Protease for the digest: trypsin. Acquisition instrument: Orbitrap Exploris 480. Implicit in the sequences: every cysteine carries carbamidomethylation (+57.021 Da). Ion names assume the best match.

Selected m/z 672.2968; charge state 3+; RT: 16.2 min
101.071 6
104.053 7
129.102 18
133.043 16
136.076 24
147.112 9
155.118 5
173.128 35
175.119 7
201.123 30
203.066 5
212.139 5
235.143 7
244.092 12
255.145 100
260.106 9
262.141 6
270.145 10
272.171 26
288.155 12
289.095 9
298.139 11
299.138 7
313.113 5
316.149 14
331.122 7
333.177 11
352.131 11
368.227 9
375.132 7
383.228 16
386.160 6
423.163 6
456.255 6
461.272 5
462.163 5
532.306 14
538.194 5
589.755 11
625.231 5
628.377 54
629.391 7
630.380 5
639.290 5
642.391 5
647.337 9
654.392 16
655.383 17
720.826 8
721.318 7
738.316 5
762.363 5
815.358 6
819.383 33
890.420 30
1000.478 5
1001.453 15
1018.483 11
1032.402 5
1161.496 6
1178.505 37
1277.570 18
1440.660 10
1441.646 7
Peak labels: y1 147.112 | y2 262.141 | y3 333.177 | y4 461.272 | y5 532.306 | y6 647.337 | y7 762.363 | y8 819.383 | y9 890.420 | y10 1018.483 | y11 1178.505 | y11^2+ 589.755 | y12 1277.570 | y12^2+ 639.290 | y13 1440.660 | y13^2+ 720.826 | b2 201.123 | b3 316.149 | b7 738.316 | y1-18 129.102 | y10-18 1000.478 | y10-17 1001.453 | y11-17 1161.496 | b3-18 298.139 | a2 173.128 | a3 288.155 | SD internal 203.066 | DAG internal 244.092 | VC internal 260.106 | CQ internal 289.095 | SDAG internal 331.122 | GMY internal 352.131 | DAGM internal 375.132 | immonium Q 101.071 | immonium M 104.053 | immonium C(cam) 133.043 | immonium Y 136.076
Interpretation: LSDAGMYVCQAGDDAKADK
How sure: very high
Modifications: only the fixed ones; Molecular formula: C82H131N23O32S2; Matched intensity: 57%; Cleavages seen: 15 of 18